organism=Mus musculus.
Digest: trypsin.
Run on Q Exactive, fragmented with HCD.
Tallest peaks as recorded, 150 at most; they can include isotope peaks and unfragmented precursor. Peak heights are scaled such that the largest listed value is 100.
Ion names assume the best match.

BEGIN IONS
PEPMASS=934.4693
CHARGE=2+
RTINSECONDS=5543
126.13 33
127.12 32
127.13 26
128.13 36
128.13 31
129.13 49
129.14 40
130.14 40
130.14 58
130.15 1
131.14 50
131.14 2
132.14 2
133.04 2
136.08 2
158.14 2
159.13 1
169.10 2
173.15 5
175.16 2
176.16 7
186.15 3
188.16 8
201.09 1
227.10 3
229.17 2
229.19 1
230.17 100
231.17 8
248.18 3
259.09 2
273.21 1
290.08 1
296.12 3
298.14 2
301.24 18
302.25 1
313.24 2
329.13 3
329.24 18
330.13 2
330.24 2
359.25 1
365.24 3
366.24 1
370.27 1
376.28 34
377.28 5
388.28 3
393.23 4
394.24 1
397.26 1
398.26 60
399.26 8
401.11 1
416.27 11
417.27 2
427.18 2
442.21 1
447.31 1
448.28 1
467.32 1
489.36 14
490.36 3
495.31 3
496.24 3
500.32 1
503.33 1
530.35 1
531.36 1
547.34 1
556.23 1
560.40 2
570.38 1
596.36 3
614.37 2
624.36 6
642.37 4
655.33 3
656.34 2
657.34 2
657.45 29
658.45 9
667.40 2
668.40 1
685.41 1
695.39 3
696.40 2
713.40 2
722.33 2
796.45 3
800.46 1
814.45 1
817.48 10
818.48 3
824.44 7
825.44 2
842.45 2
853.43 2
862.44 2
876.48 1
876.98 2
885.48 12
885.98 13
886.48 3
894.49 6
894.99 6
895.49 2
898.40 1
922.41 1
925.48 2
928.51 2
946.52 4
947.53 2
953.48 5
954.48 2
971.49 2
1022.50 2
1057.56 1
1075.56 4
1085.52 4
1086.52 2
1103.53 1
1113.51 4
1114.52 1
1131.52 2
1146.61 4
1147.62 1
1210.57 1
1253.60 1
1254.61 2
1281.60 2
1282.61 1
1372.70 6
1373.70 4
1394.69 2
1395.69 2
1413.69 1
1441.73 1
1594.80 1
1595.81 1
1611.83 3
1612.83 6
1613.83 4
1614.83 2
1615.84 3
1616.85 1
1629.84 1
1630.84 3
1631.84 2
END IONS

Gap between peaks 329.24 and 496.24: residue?
Subtraction gives 167.00, which matches the residue mass of serine (S) with phosphorylation (167.00).

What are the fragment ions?
376.28: y1 +K[TMT6plex]
489.36: y2 +L
560.40: y3 +A
657.45: y4 +P
817.48: y5 +C[Carbamidomethyl]
946.52: y6 +E
1075.56: y7 +E
1146.61: y8 +A
1372.70: y10 +PE
329.24: b1 +[TMT6plex]-V
496.24: b2 +S[Phospho]
722.33: b4 +PE
922.41: b6 +AE
359.25: y1-NH3
800.46: y5-NH3
928.51: y6-H2O
1057.56: y7-H2O
1441.73: y11-H3PO4
398.26: b2-H3PO4
495.31: b3-H3PO4
624.36: b4-H3PO4
695.39: b5-H3PO4
824.44: b6-H3PO4
953.48: b7-H3PO4
1113.51: b8-H3PO4
1210.57: b9-H3PO4
1281.60: b10-H3PO4
1394.69: b11-H3PO4
301.24: a1
885.48: precursor-H3PO4++
169.10: internal PA
201.09: internal EA
227.10: internal PE
259.09: internal EE
290.08: internal EC[Carbamidomethyl]
298.14: internal PEA
329.13: internal C[Carbamidomethyl]PA
330.13: internal EAE
427.18: internal PEAE
442.21: internal C[Carbamidomethyl]PAL
556.23: internal PEAEE
133.04: immonium C(cam)
230.17: intact tag
126.13: reporter ion
127.12: reporter ion
127.13: reporter ion
128.13: reporter ion
128.13: reporter ion
129.13: reporter ion
129.14: reporter ion
130.14: reporter ion
130.14: reporter ion
130.15: reporter ion
131.14: reporter ion
131.14: reporter ion
132.14: reporter ion M+1
231.17: intact tag M+1
302.25: a1 M+1
330.24: b1 M+1
377.28: y1 M+1
399.26: b2-H3PO4 M+1
490.36: y2 M+1
658.45: y4 M+1
696.40: b5-H3PO4 M+1
818.48: y5 M+1
825.44: b6-H3PO4 M+1
885.98: precursor-H3PO4++ M+1
886.48: precursor-H3PO4++ M+2
947.53: y6 M+1
954.48: b7-H3PO4 M+1
1114.52: b8-H3PO4 M+1
1147.62: y8 M+1
1282.61: b10-H3PO4 M+1
1373.70: y10 M+1
1395.69: b11-H3PO4 M+1

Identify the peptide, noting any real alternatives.
[TMT6plex]-VS[Phospho]PEAEEC[Carbamidomethyl]PALK[TMT6plex], 99%

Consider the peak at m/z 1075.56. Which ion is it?
The signal at m/z 1075.56 is annotated y7: the last 7 residues (EECPALK), charge 1+.